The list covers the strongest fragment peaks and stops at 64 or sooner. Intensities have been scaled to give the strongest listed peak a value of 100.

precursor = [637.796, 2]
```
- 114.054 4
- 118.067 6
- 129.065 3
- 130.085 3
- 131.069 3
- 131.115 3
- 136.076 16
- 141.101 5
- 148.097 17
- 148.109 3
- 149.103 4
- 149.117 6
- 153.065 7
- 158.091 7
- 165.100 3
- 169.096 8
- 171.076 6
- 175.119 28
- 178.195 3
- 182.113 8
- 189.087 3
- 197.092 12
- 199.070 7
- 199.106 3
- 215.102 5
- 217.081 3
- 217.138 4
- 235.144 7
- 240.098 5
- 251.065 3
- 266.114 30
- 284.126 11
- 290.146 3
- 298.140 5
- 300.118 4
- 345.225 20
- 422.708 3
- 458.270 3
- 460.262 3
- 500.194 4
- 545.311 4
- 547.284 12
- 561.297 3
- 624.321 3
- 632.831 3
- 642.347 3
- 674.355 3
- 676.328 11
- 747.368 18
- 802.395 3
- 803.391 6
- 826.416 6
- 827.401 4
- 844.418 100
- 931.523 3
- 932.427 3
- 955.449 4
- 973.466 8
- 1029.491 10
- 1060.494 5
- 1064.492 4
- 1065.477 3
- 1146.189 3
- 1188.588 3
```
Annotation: 844.418 -> y8 | 175.119 -> y1 | 345.225 -> y3 | 747.368 -> y7 | 547.284 -> y5 | 197.092 -> b2-H2O | 284.126 -> b3-H2O | 676.328 -> y6 | 973.466 -> y9 | 169.096 -> PA internal | 158.091 -> y1-NH3 | 199.070 -> SE-H2O internal | 171.076 -> TS-H2O internal | 826.416 -> y8-H2O | 298.140 -> EPA internal | 1060.494 -> y10 | 215.102 -> b2 | 141.101 -> PA-CO internal | 827.401 -> y8-NH3 | 955.449 -> y9-H2O | 114.054 -> b1 | 189.087 -> TS internal | 217.081 -> SE internal | 422.708 -> y8++
Peptide: (ac)-ATSEPAESDAVR [99%]
Bond coverage: 9 of 11
Species: Mus musculus
Precursor neutral mass: 1273.577 Da
Residues the ladder does not order: S8-D9, A10-V11

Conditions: The analysed material came from Mus musculus. The study asks which neuronal proteins are proteolytically processed during glutamate-induced excitotoxicity, using N-terminomics (TAILS) on cultured mouse cortical neurons. Untreated neurons and neurons treated with 100 µM glutamate, with or without 20 µM calpeptin, for 30 or 240 min were differentially dimethyl-labelled and combined 1:1, in three biological replicates. These runs appear to be fractions of a calpeptin plus glutamate, 240 min, replicate 3 mix. Recorded for this sample: strain: C57BL/6; material: primary cortical neurons (embryonic, 7 days in vitro); medium: neurobasal medium with B27; extract: N-terminal peptide enrichment (TAILS); fraction: fraction 1. Protein cleavage by trypsin. For these measurements the instrument was LTQ Orbitrap and fragmentation was done by HCD.